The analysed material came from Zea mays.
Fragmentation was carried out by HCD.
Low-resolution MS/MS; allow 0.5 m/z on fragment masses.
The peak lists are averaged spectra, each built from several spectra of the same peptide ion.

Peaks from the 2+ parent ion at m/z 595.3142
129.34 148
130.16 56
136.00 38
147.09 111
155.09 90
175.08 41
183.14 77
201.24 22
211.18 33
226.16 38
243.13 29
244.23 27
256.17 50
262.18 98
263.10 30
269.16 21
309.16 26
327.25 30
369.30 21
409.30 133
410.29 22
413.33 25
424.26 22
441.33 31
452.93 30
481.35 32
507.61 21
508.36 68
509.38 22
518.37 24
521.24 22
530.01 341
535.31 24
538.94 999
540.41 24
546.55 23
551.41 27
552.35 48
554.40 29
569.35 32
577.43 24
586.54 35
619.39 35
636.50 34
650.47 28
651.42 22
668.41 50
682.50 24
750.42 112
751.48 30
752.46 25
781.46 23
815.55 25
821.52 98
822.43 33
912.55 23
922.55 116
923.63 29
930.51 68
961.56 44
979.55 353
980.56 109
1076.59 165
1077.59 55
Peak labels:
147.09: y1
262.18: y2
409.30: y3
508.36: y4
636.50: y5
750.42: y6
821.52: y7
922.55: y8
979.55: y9
1076.59: y10
538.94: y10²⁺
211.18: b2
369.30: b4
554.40: b6
682.50: b7
781.46: b8
619.39: y5-NH3
961.56: y9-H2O
530.01: y10-H2O²⁺
183.14: a2
410.29: y3 M+1
509.38: y4 M+1
751.48: y6 M+1
822.43: y7 M+1
923.63: y8 M+1
980.56: y9 M+1
1077.59: y10 M+1
Putative peptide: IPGTANQVFDK [confident, 99%]
Modifications: none; Monoisotopic mass: 1188.6139 Da; Cleavages seen: 10 of 10